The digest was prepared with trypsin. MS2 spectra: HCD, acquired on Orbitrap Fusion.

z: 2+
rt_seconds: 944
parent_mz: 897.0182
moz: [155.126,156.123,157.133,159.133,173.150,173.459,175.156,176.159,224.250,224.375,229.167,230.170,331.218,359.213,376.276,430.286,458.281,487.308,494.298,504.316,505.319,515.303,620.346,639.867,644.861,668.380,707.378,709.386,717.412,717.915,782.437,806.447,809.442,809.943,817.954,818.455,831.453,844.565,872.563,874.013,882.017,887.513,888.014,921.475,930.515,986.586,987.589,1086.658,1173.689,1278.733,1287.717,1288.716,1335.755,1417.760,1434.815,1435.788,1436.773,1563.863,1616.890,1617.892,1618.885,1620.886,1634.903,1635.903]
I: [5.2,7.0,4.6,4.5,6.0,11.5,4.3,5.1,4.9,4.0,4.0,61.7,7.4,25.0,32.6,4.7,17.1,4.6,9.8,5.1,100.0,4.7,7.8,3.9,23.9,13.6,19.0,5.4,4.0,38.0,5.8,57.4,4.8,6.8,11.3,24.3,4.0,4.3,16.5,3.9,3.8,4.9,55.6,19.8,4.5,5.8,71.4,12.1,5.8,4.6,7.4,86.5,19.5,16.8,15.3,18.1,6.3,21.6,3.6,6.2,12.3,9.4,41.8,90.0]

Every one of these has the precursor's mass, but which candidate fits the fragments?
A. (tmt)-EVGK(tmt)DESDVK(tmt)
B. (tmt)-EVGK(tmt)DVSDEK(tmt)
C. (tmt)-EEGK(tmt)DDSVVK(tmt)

B fits best. Match counts for b and y ions: 17 for A, 24 for B and 6 for C.

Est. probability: 0.99
Annotation: 505.32 [y2], 1288.72 [b8], 987.59 [b5], 230.17 [tag ion], 806.45 [y5], 888.01 [parent-18^2], 717.92 [y9^2], 376.28 [y1], 359.21 [b1], 644.86 [b8^2], 921.48 [y6], 1335.76 [y8], 707.38 [y4], 458.28 [b2], 1417.76 [b9], 872.56 [b4], 1434.82 [y9], 668.38 [y8^2], 1086.66 [b6], 494.30 [b5^2], 620.35 [y3], 331.22 [a1], 1173.69 [b7], 709.39 [b9^2], 515.30 [b3], 430.29 [a2], 487.31 [a3], 1278.73 [y7], 844.57 [a4], 639.87 [y7^2]